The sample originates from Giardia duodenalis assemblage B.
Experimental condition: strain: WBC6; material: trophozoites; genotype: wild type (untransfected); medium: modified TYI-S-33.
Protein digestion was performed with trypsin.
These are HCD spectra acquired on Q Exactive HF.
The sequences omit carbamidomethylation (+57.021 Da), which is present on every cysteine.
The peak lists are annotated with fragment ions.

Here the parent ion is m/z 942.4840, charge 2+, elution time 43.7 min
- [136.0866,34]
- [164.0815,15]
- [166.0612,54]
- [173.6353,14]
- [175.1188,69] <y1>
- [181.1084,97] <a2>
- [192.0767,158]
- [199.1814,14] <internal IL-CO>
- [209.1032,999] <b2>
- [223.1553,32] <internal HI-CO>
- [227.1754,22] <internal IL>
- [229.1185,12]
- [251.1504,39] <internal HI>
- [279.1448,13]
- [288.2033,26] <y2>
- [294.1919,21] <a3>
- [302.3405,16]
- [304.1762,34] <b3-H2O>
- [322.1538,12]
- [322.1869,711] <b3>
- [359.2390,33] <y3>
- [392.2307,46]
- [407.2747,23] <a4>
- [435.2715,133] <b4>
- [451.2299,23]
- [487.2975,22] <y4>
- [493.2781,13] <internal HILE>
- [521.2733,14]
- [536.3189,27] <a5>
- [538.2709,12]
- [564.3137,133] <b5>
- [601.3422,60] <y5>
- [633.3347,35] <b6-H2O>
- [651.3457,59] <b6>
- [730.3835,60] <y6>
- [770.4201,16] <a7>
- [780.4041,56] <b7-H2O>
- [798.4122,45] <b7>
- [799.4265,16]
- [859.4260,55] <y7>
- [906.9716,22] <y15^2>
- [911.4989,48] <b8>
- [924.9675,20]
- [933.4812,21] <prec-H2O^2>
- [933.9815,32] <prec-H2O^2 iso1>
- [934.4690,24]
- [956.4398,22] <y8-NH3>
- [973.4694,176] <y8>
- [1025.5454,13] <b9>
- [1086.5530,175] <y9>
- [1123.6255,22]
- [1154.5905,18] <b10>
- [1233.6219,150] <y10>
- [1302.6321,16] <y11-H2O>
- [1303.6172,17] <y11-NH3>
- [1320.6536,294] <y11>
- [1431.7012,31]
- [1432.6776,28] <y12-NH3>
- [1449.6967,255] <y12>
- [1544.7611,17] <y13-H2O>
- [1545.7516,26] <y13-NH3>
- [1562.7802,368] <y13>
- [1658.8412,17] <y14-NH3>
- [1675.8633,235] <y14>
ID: AHILESFLNEENQALR
Match confidence: very high, 99%
Modified residues: none | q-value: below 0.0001 | Precursor neutral mass: 1882.953 Da | Order not fixed by the main ion series: none